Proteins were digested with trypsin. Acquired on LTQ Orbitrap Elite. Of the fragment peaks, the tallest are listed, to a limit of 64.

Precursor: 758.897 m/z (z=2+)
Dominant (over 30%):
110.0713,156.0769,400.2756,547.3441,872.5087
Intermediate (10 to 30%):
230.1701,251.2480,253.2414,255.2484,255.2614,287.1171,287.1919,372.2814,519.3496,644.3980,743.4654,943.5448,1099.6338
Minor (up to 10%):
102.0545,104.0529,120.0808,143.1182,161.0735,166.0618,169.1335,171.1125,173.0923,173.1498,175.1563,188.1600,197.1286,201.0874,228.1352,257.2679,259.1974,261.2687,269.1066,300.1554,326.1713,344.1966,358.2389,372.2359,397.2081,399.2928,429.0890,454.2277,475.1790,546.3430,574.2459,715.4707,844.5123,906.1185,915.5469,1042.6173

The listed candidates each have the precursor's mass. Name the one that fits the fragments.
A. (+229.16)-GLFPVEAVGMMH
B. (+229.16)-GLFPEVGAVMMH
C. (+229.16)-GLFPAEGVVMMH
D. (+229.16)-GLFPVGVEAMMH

(+229.16)-GLFPVEAVGMMH, choice A. b and y ions matched: 13 for A, 8 for B, 7 for C and 8 for D.

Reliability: 0.99
Fragment matches:
  102.0545 imm(E)
  104.0529 imm(M)
  110.0713 imm(H)
  120.0808 imm(F)
  143.1182 internal AV-CO
  156.0769 y1
  169.1335 internal PV-CO
  171.1125 internal AV
  173.0923 internal EA-CO
  197.1286 internal PV
  201.0874 internal EA
  228.1352 internal AVG
  230.1701 whole tag
  259.1974 a1
  269.1066 y2-H2O
  287.1171 y2
  287.1919 b1
  300.1554 internal VEA
  326.1713 internal PVE
  344.1966 internal FPV
  372.2814 a2
  397.2081 internal PVEA
  400.2756 b2
  475.1790 y4
  519.3496 a3
  547.3441 b3
  574.2459 y5
  644.3980 b4
  715.4707 a5
  743.4654 b5
  844.5123 a6
  872.5087 b6
  915.5469 a7
  943.5448 b7
  1042.6173 b8
  1099.6338 b9